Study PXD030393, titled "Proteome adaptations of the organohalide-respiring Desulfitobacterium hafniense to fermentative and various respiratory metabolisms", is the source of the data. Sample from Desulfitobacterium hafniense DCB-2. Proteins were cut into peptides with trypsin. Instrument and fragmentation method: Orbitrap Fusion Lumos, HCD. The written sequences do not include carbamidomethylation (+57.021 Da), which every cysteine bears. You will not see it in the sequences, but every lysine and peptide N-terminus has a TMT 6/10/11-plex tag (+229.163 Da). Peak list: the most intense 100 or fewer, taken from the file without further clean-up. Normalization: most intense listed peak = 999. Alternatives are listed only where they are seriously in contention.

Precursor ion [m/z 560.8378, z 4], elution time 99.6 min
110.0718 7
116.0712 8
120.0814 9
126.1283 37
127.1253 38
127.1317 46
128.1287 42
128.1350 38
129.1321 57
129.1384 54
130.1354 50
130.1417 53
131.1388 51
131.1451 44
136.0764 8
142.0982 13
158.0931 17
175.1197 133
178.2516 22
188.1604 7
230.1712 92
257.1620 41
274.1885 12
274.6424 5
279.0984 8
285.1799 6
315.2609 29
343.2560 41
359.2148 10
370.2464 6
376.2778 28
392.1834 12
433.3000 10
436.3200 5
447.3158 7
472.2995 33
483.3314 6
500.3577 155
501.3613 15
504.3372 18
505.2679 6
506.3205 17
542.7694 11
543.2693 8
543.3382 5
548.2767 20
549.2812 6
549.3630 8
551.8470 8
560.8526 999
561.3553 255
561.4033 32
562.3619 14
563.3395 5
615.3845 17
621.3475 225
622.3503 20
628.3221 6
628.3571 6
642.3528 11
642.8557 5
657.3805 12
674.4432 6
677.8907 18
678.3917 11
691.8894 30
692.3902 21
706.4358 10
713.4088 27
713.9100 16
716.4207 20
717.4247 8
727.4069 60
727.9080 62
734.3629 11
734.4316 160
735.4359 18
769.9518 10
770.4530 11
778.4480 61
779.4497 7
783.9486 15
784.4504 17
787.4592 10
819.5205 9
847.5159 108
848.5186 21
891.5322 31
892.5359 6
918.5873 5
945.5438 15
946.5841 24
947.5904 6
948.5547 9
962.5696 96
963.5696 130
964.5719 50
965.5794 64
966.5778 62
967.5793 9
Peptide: ALENPERPFVAIIGGAK
Match probability: 90%
PTMs: only the fixed ones
Chemical formula: C97[13C]8H172N24[15N]2O27
Intensity explained: 21%
Species: Desulfitobacterium hafniense
Measured neutral mass: 2239.322 Da
Order not fixed by the main ion series: A1-E3, P5-F9, I13-G14
Assigned peaks: 120.0814 (F immonium), 126.1283 (tag reporter), 127.1253 (tag reporter), 127.1317 (tag reporter), 128.1287 (tag reporter), 128.1350 (tag reporter), 129.1321 (tag reporter), 129.1384 (tag reporter), 130.1354 (tag reporter), 130.1417 (tag reporter), 131.1388 (tag reporter), 131.1451 (tag reporter), 230.1712 (intact tag), 376.2778 (y1), 447.3158 (y2), 504.3372 (y3), 543.3382 (b3), 642.3528 (b9²⁺), 642.8557 (b9²⁺ M+1), 657.3805 (b4), 674.4432 (y5), 691.8894 (b10²⁺), 692.3902 (b10²⁺ M+1), 727.4069 (b11²⁺), 727.9080 (b11²⁺ M+1), 783.9486 (b12²⁺), 784.4504 (b12²⁺ M+1)
Further peaks fit a co-eluting peptide: IYDLIVR/2 at m/z 560.85, with 175.1197 (y1), 274.1885 (y2), 500.3577 (y4), 506.3205 (b2), 615.3845 (y5), 621.3475 (b3), 734.4316 (b4), 778.4480 (y6), 847.5159 (b5), 946.5841 (b6)